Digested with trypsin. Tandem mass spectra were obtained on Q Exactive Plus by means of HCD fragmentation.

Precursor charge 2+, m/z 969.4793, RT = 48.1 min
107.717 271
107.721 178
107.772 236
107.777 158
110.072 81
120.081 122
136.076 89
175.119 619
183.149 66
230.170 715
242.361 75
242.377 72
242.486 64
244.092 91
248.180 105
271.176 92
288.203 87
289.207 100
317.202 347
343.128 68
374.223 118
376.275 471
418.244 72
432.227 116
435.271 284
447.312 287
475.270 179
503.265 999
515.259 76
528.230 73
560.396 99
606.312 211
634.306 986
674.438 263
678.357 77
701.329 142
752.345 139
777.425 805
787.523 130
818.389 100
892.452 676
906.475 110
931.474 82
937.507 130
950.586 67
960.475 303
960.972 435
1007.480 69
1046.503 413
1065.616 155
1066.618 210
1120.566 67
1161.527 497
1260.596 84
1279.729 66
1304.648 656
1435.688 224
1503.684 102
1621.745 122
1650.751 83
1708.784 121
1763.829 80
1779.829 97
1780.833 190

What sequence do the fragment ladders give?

Neutral mass 1936.944 Da (precursor m/z 969.4793, 2+).

y ladder, read from the C-terminal end, beginning with water plus a proton (19.018):
y1 175.119: +156.101 = R
y2 288.203: +113.084 = L/I
y3 435.271: +147.068 = F
y5 678.357: +243.086 = possibly D + Q, or E + N, or G + W (order not shown)
y6 777.425: +99.068 = V
y7 892.452: +115.027 = D
y8 1007.480: +115.028 = D
y9 1120.566: +113.086 = L/I
y11 1304.648: +184.082 = possibly P + S (order not shown)
y12 1435.688: +131.040 = M
y14 1621.745: +186.057 = possibly A + D, or E + G (order not shown)
MH+ exceeds the last y ion by 316.21, corresponding to S with the terminal +229.16

b-ion series, N-terminus onward, starting at 1.007 (a proton):
b1 317.202: +316.195 = S with the terminal +229.16
b2 374.223: +57.021 = G
b3 503.265: +129.042 = E
b4 634.306: +131.041 = M
b6 818.389: +184.083 = possibly P + S (order not shown)
b7 931.474: +113.085 = L/I
b8 1046.503: +115.029 = D
b9 1161.527: +115.024 = D
b10 1260.596: +99.069 = V
b12 1503.684: +243.088 = possibly D + Q, or E + N, or G + W (order not shown)
b13 1650.751: +147.067 = F
b14 1763.829: +113.078 = L/I
Beyond the last b ion, up to the whole peptide (MH+, less water): 156.11 = R

Reading, N- to C-terminus: [TMT6plex]-SGEM[184.083]LDDV[243.088]FLR (unresolved stretches are given as masses). Any L could be I.

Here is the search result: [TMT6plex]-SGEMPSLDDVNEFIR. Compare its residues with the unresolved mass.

184.083 Da is PS, whose residues add up to 184.085.
243.088 Da is NE, whose residues add up to 243.086.
Its calculated mass is 1936.940 Da, and the precursor gives 1936.944.

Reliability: very high, 99%
Ion assignments: immonium F at 120.08 | y1 at 175.12 | intact tag at 230.17 | internal NE at 244.09 | y2-NH3 at 271.18 | y2 at 288.20 | a1 at 289.21 | b1 at 317.20 | b2 at 374.22 | y3-NH3 at 418.24 | y3 at 435.27 | a3 at 475.27 | b3 at 503.27 | internal PSLDD at 528.23 | a4 at 606.31 | b4 at 634.31 | y5 at 678.36 | y6 at 777.43 | b6 at 818.39 | y7 at 892.45 | b7 at 931.47 | precursor-H2O^2+ at 960.48 | precursor-NH3^2+ at 960.97 | y8 at 1007.48 | b8 at 1046.50 | y9 at 1120.57 | b9 at 1161.53 | b10 at 1260.60 | y11 at 1304.65 | y12 at 1435.69 | b12 at 1503.68 | y14 at 1621.75 | b13 at 1650.75 | b14 at 1763.83